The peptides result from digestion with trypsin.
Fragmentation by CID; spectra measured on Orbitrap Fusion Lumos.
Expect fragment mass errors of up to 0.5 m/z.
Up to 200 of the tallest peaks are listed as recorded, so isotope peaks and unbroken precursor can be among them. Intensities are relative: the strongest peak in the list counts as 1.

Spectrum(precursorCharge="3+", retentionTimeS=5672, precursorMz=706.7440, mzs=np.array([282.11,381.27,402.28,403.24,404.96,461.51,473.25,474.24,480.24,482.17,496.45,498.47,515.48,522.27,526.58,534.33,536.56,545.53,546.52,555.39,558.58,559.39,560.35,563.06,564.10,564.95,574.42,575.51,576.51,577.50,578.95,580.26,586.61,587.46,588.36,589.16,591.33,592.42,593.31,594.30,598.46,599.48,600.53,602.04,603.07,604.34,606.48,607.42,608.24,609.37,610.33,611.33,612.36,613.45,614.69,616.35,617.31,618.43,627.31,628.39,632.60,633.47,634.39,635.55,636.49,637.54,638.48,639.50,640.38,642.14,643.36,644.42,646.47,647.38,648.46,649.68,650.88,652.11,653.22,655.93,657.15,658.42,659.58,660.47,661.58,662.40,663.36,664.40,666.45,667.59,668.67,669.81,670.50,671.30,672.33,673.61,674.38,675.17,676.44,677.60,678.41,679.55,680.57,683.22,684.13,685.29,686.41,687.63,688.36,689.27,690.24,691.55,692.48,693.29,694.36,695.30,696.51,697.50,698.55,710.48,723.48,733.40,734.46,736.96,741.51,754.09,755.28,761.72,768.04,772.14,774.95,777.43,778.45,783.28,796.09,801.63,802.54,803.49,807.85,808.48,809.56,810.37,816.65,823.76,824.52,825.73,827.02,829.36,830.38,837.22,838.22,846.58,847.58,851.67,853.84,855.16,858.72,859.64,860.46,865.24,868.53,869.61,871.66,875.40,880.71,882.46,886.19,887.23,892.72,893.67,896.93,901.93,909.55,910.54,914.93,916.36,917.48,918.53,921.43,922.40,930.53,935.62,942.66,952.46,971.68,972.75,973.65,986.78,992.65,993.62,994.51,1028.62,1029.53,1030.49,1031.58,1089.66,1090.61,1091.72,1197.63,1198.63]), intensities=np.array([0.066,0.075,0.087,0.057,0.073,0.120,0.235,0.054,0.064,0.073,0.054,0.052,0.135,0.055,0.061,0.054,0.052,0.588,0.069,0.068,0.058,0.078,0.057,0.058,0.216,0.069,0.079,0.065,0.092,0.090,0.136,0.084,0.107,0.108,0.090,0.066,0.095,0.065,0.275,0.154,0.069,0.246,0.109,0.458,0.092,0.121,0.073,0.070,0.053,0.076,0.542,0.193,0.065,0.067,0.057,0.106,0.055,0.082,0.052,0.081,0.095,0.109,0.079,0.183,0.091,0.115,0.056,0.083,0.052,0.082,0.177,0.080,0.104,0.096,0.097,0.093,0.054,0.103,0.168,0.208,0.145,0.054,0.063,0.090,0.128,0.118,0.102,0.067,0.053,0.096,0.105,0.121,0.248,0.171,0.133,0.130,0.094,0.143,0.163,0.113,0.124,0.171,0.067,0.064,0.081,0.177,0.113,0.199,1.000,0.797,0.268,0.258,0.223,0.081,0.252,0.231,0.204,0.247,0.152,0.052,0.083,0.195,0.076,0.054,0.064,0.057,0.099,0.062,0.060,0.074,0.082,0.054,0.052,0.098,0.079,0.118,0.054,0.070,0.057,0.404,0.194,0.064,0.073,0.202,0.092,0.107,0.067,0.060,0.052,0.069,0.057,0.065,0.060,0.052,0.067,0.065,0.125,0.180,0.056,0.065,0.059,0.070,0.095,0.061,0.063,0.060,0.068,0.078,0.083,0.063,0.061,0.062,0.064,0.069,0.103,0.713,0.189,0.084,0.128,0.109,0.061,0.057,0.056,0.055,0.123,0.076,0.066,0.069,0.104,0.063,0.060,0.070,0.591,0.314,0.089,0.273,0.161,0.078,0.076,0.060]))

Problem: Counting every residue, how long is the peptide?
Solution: It has 17 residues.

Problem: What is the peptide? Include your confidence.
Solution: (tmt)-EEVTLDLPAIVVHALNR
Est. probability: 99%

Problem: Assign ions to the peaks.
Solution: 402.28 -> y3, 473.25 -> y4, 610.33 -> y5, 808.48 -> y7, 461.51 -> y8++, 992.65 -> y9, 1089.66 -> y10, 545.53 -> y10++, 602.04 -> y11++, 688.36 -> b4, 916.36 -> b6, 1029.53 -> b7, 1197.63 -> b9, 599.48 -> b9++, 655.93 -> b10++, 474.24 -> y4 isotope, 611.33 -> y5 isotope, 809.56 -> y7 isotope, 917.48 -> b6 isotope, 993.62 -> y9 isotope, 1030.49 -> b7 isotope, 1090.61 -> y10 isotope, 1198.63 -> b9 isotope

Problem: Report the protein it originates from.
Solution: Uncharacterized protein (Synpcc7942_1924, Q31LW5), residues 87 to 103 (shared; other genes: 1).

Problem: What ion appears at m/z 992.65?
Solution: The annotation at m/z 992.65 is y9, which stands for the last 9 residues (AIVVHALNR), charge 1+.

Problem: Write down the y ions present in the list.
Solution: y3, y4, y5, y7, y8, y9, y10 and y11.

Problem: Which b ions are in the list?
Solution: b4, b6, b7, b9 and b10.